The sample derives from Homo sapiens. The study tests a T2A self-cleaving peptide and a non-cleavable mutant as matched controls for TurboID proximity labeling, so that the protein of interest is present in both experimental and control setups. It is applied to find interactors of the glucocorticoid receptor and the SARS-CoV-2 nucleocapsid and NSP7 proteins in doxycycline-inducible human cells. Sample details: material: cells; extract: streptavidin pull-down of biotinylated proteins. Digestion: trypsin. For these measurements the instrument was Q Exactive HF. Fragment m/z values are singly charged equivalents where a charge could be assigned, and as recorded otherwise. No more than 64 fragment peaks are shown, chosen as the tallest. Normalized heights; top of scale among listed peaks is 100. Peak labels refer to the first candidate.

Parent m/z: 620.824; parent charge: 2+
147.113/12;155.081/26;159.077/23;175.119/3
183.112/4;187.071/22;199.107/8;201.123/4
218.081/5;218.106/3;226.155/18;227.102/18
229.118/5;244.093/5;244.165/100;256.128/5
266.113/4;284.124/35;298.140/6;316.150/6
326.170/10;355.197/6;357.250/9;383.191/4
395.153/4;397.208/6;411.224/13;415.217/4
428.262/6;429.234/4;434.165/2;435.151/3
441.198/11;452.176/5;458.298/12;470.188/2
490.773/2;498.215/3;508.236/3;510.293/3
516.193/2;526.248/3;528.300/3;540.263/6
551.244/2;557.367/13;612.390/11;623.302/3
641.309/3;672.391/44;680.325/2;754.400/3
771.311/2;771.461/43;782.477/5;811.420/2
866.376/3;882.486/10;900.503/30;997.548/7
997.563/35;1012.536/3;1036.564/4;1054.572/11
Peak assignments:
ion	m/z
y1 +K	147.113
y2 +P	244.165
y3 +L	357.250
y4 +T	458.298
y5 +V	557.367
y6 +D	672.391
y7 +V	771.461
y8 +E	900.503
y9 +P	997.563
y10 +G	1054.572
b2 +GE	187.071
b3 +G	244.093
b5 +PE	470.188
y2-H2O	226.155
y8-H2O	882.486
y9-NH3 2+	490.773
y10-H2O	1036.564
b5-H2O	452.176
b6-H2O	551.244
a2	159.077
internal GP	155.081
internal VT-H2O	183.112
internal PE-CO	199.107
internal VT	201.123
internal PE	227.102
internal EV	229.118
internal EGP-H2O	266.113
internal EGP	284.124
internal DVT-H2O	298.140
internal DVT	316.150
internal PEV	326.170
internal GPEV	383.191
internal VDVT	415.217
internal DVTL	429.234
internal PEVD	441.198
internal PEVDV	540.263
internal PEVDVT	641.309
Best match: GEGPEVDVTLPK
Confidence: firm
Intensity explained: 83%
Bonds covered: 10 of 11
Organism: Homo sapiens
Precursor neutral mass: 1239.633 Da